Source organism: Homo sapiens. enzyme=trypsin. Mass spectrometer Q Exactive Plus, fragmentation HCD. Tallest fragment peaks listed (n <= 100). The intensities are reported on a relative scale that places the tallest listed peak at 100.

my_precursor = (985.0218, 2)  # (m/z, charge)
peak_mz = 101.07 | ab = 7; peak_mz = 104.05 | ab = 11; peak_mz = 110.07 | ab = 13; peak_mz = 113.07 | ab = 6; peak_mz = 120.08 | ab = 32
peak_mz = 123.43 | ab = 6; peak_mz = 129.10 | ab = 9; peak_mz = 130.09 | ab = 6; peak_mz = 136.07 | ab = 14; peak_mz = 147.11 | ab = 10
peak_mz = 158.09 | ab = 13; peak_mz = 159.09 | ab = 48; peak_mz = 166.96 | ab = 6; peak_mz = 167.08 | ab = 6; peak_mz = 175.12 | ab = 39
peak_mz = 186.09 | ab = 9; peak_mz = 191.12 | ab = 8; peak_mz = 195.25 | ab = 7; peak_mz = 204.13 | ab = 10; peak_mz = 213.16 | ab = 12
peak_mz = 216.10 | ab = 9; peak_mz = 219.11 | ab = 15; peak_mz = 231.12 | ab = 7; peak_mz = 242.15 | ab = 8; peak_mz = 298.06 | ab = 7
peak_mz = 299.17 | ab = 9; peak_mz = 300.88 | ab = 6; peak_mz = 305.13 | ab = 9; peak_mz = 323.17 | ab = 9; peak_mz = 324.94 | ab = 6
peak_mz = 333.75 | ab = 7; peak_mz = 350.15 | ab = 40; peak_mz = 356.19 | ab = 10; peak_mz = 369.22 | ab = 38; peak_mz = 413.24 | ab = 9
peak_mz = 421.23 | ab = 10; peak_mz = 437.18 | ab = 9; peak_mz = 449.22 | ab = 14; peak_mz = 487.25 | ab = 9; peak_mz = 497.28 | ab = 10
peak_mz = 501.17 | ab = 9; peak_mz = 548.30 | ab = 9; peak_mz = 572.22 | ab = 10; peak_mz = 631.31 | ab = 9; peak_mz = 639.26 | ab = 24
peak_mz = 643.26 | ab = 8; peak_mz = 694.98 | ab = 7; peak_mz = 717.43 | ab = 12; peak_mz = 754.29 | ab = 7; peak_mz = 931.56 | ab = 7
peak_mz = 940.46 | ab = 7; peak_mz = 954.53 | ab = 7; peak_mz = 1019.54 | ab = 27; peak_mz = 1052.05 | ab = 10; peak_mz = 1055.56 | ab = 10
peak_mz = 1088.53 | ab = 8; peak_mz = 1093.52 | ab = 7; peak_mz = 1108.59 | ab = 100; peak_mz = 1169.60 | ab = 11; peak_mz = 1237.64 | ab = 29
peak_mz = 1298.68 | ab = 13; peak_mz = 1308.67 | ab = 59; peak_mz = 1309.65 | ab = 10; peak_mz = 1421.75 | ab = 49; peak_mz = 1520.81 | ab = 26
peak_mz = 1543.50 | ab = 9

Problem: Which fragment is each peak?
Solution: 175.12: y1, 369.22: y3, 497.28: y4, 1108.59: y9, 1237.64: y10, 1308.67: y11, 1421.75: y12, 1520.81: y13, 219.11: b2, 350.15: b3, 449.22: b4, 548.30: b5, 158.09: y1-NH3, 191.12: a2, 421.23: a4, 213.16: int(VI), 216.10: int(QS), 231.12: int(MV), 242.15: int(LQ), 323.17: int(QPP), 413.24: int(VIAE), 101.07: imm Q, 104.05: imm M, 120.08: imm F, 159.09: imm W

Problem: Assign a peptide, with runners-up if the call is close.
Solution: FAMVVIAEPLQSWQPPR
Match probability: 99%
Also possible: none found

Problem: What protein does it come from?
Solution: Plexin-B2 (PLXNB2, O15031), residues 1014 to 1030.

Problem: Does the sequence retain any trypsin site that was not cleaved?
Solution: Zero.

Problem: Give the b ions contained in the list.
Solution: b2, b3, b4 and b5.

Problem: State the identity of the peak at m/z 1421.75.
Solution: It is y12 at m/z 1421.75: the last 12 residues (IAEPLQSWQPPR), charge 1+.